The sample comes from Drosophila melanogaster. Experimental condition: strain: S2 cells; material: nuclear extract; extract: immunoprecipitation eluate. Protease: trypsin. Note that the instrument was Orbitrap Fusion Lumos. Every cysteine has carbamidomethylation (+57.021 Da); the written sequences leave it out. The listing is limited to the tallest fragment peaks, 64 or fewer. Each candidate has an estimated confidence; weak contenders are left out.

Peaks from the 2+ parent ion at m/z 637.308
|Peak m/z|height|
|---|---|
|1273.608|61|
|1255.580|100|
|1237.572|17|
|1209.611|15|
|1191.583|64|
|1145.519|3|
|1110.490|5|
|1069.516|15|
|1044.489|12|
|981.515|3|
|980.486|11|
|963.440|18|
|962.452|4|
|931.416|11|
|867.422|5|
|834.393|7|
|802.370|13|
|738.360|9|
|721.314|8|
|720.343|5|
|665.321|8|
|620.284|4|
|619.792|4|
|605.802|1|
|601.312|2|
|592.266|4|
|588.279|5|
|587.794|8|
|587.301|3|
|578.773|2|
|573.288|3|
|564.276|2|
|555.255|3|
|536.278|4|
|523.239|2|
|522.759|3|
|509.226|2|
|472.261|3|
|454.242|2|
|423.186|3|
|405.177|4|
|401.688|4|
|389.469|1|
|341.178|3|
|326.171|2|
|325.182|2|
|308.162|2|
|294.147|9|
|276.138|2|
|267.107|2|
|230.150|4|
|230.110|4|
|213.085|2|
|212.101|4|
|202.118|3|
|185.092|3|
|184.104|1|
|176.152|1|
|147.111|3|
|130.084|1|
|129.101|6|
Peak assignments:
y1-18	129.101
y1-17	130.084
y1	147.111
a2	202.118
b2-18	212.101
b2-17	213.085
b2	230.110
y2-64	230.150
y2-18	276.138
y2	294.147
b3-18	325.182
b3-17	326.171
y6(2+)	401.688
y3-18	405.177
y3	423.186
y8(2+)	522.759
y4	536.278
b9-18(2+)	555.255
y9-18(2+)	564.276
y9(2+)	573.288
b5-17	592.266
y5	665.321
b6-18	720.343
b6-17	721.314
y6	802.370
b7-17	834.393
y7-64	867.422
y7	931.416
b8-18	962.452
b8-17	963.440
b8	980.486
y8	1044.489
b9-17	1110.490
precursor	1273.608
Peptide matches:
1. QTIEHEIEM[+15.9949]K (confident)
Modifications: oxidation on M9 | Matched intensity: 47% | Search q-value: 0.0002 | Organism: Drosophila melanogaster | Neutral mass: 1272.601 Da